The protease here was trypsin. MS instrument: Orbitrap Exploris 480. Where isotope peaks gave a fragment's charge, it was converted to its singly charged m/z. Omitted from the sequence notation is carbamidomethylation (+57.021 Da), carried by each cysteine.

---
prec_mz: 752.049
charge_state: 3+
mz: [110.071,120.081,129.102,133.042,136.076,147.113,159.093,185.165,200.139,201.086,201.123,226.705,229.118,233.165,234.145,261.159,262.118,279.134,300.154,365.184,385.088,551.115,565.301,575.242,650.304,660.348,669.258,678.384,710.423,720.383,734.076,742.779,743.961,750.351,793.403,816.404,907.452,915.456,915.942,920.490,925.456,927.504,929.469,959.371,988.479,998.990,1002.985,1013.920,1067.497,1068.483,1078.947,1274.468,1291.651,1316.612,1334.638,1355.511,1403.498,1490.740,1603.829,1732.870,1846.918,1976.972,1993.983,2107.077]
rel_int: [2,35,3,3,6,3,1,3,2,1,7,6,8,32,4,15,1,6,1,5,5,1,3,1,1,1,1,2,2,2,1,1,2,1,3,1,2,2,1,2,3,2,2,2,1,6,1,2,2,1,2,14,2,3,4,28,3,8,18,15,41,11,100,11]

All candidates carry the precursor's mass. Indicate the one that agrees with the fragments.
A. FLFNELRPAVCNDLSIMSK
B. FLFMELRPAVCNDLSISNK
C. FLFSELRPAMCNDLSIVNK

A (FLFNELRPAVCNDLSIMSK).

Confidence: 99%
Peak assignments: 120.081: immonium F, 129.102: y1-H2O, 133.042: immonium C(cam), 147.113: y1, 201.123: internal LS, 229.118: internal DL, 233.165: a2, 234.145: y2, 261.159: b2, 262.118: internal FN, 365.184: y3, 565.301: y5, 678.384: y6, 793.403: y7, 907.452: y8, 915.456: y16-NH3++, 920.490: b7, 988.479: y17-H2O++, 1334.638: y12, 1490.740: y13, 1603.829: y14, 1732.870: y15, 1846.918: y16, 1976.972: y17-NH3, 1993.983: y17, 2107.077: y18